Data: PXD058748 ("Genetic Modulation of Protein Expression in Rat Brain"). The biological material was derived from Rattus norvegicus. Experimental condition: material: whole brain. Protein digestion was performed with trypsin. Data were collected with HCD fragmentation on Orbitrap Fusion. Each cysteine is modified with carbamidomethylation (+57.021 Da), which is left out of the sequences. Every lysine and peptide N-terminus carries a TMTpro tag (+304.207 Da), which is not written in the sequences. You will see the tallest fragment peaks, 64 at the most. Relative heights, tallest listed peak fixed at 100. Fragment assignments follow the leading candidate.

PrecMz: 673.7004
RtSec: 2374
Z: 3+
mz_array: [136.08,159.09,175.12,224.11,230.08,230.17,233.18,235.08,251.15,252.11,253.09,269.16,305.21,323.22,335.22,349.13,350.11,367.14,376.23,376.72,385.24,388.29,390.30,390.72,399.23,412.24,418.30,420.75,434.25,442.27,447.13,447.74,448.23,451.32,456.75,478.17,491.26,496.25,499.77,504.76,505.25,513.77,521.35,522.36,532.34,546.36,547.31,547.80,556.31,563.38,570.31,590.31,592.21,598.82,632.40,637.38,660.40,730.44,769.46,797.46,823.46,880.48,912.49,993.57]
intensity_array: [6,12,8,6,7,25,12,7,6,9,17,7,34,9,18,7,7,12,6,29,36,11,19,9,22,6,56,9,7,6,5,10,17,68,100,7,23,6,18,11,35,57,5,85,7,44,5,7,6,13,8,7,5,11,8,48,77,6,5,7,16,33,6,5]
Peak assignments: [(159.09, "imm W"), (224.11, "int NH-28"), (230.08, "int DN"), (252.11, "int NH"), (253.09, "int HD"), (305.21, "cleaved tag"), (367.14, "int NHD"), (390.30, "a1"), (390.72, "b4-17(2+)"), (399.23, "b4(2+)"), (418.30, "b1"), (447.74, "b5-18(2+)"), (448.23, "b5-17(2+)"), (451.32, "y1"), (456.75, "b5(2+)"), (504.76, "b6-18(2+)"), (505.25, "b6-17(2+)"), (513.77, "b6(2+)"), (522.36, "y2"), (546.36, "b2"), (570.31, "b7(2+)"), (590.31, "b8-17(2+)"), (598.82, "b8(2+)"), (632.40, "a3"), (637.38, "y3"), (660.40, "b3"), (769.46, "a4"), (797.46, "b4"), (823.46, "y4"), (880.48, "y5"), (912.49, "b5"), (993.57, "y6")]
Sequence: IQNHDNLGWDAK
Estimated confidence: confident, 99%
Modified residues: only the fixed ones
Formula: C77[13C]14H141N21[15N]4O26
Monoisotopic mass: 2018.0831 Da
Backbone bonds with an ion: 11 of 11
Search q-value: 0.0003
From protein: Iron-sulfur clusters transporter ABCB7, mitochondrial (Abcb7, Q704E8)
Species: Rattus norvegicus
Residues the ladder does not order: none